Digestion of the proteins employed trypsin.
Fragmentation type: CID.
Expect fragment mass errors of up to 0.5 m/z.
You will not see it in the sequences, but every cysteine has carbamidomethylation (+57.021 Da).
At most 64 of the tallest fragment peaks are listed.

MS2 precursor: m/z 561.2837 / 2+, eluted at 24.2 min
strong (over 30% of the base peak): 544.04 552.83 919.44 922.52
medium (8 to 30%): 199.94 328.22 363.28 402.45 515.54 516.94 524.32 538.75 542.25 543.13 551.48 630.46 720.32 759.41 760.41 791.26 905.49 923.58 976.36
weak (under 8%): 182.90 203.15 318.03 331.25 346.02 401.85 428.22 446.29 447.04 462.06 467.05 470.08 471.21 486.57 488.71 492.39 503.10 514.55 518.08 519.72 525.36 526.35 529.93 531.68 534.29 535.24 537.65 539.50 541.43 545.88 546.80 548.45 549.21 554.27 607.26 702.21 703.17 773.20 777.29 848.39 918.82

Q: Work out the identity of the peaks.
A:
331.25 y2 +RR
402.45 y3 +A
630.46 y5 +EV
759.41 y6 +E
922.52 y7 +Y
199.94 b2 +AQ
363.28 b3 +Y
492.39 b4 +E
720.32 b6 +EV
791.26 b7 +A
905.49 y7-NH3
516.94 y8-H2O++
346.02 b3-NH3
919.44 a8
760.41 y6 13C
923.58 y7 13C

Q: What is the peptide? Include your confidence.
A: AQYEEVARR
Chance of being right: 90%

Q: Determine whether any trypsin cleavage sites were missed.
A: The count is 1, after R8.

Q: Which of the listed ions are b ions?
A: b2, b3, b4, b6 and b7.

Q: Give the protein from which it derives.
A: Keratin, type II cuticular Hb4 (KRT84, Q9NSB2), residues 339 to 347.

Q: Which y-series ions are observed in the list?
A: y2, y3, y5, y6 and y7.